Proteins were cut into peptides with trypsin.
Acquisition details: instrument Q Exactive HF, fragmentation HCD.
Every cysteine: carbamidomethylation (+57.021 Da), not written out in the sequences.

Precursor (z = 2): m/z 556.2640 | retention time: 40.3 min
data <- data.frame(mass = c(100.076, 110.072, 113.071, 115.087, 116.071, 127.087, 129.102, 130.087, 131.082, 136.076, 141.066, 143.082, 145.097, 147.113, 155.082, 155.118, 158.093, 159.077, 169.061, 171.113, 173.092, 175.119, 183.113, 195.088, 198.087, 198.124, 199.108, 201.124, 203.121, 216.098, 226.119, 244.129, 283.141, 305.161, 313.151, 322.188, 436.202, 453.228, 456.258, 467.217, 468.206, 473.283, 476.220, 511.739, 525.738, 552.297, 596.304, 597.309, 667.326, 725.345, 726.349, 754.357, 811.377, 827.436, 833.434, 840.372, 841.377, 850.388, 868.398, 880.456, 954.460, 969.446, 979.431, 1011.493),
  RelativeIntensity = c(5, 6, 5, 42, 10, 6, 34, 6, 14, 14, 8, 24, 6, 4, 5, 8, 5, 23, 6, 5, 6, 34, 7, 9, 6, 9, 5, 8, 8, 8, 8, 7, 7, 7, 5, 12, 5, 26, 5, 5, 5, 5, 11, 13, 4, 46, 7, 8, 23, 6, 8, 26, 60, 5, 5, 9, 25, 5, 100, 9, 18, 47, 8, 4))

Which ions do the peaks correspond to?
a(2) = 115.087, internal-TG-CO = 131.082, internal-TG-H2O = 141.066, b(2) = 143.082, internal-AT-CO = 145.097, internal-AT-H2O = 155.082, y(1)-NH3 = 158.093, internal-TG = 159.077, internal-AT = 173.092, y(1) = 175.119, internal-TGG-H2O = 198.087, internal-TGG = 216.098, b(3)-H2O = 226.119, b(3) = 244.129, b(4)-H2O = 283.141, y(2)-NH3 = 305.161, y(2) = 322.188, y(3)-NH3 = 436.202, y(3) = 453.228, y(9)-H2O(2+) = 476.220, y(10)-H2O(2+) = 511.739, y(4) = 552.297, y(5) = 667.326, y(6) = 754.357, y(7) = 811.377, y(8)-H2O = 850.388, y(8) = 868.398, y(9) = 969.446

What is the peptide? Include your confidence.
AATGGSDVMFR (99%)